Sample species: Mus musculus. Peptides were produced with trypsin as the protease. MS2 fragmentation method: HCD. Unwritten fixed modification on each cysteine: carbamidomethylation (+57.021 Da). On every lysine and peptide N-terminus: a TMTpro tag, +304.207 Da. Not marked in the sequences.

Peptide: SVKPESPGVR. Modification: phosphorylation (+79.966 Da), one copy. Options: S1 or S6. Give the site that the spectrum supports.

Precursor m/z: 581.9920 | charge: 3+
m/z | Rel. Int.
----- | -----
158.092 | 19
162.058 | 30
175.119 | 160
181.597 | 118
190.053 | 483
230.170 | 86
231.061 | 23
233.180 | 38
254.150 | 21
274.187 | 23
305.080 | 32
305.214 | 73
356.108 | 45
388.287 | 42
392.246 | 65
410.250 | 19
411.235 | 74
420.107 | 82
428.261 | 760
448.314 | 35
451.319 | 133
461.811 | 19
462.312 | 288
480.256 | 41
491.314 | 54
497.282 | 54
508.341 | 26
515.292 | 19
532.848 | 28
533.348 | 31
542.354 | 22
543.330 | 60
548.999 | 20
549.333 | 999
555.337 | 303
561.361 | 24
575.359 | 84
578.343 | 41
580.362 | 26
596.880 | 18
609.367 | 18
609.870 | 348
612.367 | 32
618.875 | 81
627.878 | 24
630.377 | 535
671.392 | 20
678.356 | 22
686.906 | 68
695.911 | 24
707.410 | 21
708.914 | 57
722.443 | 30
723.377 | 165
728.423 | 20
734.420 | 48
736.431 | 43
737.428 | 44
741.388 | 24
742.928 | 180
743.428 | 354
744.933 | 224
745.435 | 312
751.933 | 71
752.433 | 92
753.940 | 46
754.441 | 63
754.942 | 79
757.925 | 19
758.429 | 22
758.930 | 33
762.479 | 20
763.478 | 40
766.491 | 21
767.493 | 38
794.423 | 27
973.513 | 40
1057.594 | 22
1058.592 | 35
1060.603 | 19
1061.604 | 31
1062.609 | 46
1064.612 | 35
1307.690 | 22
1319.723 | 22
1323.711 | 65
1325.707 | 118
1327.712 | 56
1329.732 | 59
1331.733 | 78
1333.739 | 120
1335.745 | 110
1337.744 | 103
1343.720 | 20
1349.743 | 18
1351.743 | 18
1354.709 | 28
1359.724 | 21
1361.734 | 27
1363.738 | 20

Checked against b1 at 392.246, b3²⁺ at 462.312 and b5²⁺ at 575.359: S6 fits, no fit for S1. SVKPES(ph)PGVR, with S6 as the site.

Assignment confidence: 99%
Peaks accounted for: {"y1": 175.119, "y2": 274.187, "y4": 428.261, "b1": 392.246, "b2": 491.314, "b3²⁺": 462.312, "b5²⁺": 575.359, "y1-NH3": 158.092, "y4-H2O": 410.250, "y4-NH3": 411.235, "y5-H3PO4": 497.282, "y7-H3PO4": 723.377, "y8-H3PO4²⁺": 578.343, "y9-H3PO4²⁺": 627.878, "b6-H3PO4²⁺": 609.870, "b8-H3PO4²⁺": 686.906, "p-H3PO4³⁺": 549.333, "int(PGV)": 254.150, "intact tag": 305.214}